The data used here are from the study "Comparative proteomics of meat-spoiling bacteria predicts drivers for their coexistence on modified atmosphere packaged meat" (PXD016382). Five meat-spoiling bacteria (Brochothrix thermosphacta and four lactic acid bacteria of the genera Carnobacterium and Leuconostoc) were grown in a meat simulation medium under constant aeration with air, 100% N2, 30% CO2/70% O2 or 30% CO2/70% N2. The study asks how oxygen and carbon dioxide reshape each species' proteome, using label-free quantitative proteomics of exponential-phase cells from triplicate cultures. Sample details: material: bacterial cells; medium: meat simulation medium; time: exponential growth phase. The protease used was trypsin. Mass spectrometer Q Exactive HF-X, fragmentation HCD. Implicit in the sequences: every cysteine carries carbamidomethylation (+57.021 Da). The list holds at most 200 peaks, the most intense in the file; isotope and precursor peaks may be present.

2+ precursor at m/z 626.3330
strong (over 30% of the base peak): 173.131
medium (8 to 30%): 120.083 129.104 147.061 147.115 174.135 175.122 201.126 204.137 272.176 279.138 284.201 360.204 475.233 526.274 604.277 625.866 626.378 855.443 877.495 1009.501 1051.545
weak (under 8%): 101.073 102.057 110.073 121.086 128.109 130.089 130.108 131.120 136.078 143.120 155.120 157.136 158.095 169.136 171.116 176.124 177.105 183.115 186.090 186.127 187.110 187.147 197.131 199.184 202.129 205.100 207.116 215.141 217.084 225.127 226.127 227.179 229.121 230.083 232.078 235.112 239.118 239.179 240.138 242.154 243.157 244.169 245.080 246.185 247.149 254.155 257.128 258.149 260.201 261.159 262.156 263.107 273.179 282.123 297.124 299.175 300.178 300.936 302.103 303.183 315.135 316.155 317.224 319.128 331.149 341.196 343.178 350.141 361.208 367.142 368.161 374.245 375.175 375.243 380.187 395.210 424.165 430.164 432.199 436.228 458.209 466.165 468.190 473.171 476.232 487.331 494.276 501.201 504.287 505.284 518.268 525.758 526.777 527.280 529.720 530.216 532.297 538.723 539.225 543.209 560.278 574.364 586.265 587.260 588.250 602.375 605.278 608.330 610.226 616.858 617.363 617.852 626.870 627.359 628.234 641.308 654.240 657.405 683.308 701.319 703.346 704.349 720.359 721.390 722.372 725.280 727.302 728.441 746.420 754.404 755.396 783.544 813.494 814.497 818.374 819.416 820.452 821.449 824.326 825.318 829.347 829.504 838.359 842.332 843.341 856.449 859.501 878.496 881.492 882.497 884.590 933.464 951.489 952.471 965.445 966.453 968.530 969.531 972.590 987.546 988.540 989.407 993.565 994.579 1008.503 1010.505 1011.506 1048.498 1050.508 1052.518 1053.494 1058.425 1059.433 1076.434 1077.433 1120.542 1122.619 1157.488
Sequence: no confident match